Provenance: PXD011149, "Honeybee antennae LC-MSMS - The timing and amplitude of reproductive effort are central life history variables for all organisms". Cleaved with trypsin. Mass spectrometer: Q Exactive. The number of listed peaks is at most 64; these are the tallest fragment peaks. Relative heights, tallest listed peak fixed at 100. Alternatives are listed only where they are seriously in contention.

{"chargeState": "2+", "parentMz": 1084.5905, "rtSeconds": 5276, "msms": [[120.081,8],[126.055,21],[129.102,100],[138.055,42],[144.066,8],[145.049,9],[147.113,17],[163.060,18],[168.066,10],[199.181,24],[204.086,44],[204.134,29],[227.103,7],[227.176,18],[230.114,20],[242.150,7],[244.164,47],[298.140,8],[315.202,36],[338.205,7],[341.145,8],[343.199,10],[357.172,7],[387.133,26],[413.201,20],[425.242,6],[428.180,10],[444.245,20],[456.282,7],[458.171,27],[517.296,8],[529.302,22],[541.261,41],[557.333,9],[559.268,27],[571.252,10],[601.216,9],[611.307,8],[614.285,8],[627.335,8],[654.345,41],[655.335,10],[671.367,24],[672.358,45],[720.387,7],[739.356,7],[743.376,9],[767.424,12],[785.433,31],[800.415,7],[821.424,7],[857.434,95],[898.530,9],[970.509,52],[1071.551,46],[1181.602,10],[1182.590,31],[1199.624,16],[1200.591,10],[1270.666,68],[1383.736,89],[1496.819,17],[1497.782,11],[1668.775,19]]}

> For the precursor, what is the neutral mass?
2167.166 Da, where the mass equals 2 times (m/z − 1.00728).

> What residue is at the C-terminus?
Lysine, written K.

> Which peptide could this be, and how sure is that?
ILSETQLLAQTIGENIEAPK (confidence 99%)

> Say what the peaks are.
y1 (147.113) | y2 (244.164) | y3 (315.202) | y4 (444.245) | y5 (557.333) | y6 (671.367) | y7 (800.415) | y8 (857.434) | y9 (970.509) | y10 (1071.551) | y11 (1199.624) | y12 (1270.666) | y13 (1383.736) | y14 (1496.819) | b2 (227.176) | b6 (672.358) | b7 (785.433) | b8 (898.530) | y1-18 (129.102) | y11-18 (1181.602) | y11-17 (1182.590) | b4-18 (425.242) | b6-18 (654.345) | b6-17 (655.335) | b7-18 (767.424) | a2 (199.181) | int TQ (230.114) | int QL (242.150) | int EAP (298.140) | int TQL (343.199) | int TQLL (456.282)

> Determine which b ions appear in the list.
b2, b6, b7 and b8.

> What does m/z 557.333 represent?
It is y5 at m/z 557.333: the last 5 residues (IEAPK), charge 1+.